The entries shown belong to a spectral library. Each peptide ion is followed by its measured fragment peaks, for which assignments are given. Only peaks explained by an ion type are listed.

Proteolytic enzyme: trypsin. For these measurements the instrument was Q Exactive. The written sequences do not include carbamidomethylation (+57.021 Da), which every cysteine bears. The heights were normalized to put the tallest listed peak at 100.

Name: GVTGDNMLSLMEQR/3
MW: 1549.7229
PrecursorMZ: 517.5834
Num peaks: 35
104.0532 24 Imm-M
112.0870 3 Imm-R-NH3
129.1027 100 a2
141.0657 2 int(TG-H2O)
157.0975 19 b2
157.1086 2 y1-H2O
158.0919 5 y1-NH3
159.0773 7 int(TG)
173.1284 14 int(VT-CO)
175.1190 23 y1
201.1237 10 int(VT)
230.0766 5 int(DN)
233.0952 4 int(ME-CO)
246.0906 4 int(NM)
258.1444 2 b3
261.0905 4 int(ME)
274.1041 6 int(TGD)
285.1659 2 y2-H2O
286.1507 13 y2-NH3
287.0977 6 int(GDN)
303.1777 40 y2
388.1478 8 int(TGDN)
412.1855 2 b5-H2O
414.2108 3 y3-H2O
415.1932 2 y3-NH3
432.2205 23 y3
526.2272 3 b6-H2O
546.2325 4 y4-NH3
563.2611 44 y4
657.2642 2 b7-H2O
658.2550 3 b7-NH3
676.3508 15 y5
763.3790 93 y6
876.4591 21 y7
1007.4969 2 y8
Reliability: 90%
Alternatives: GVTGDNMISLMEQR (prob. 10%)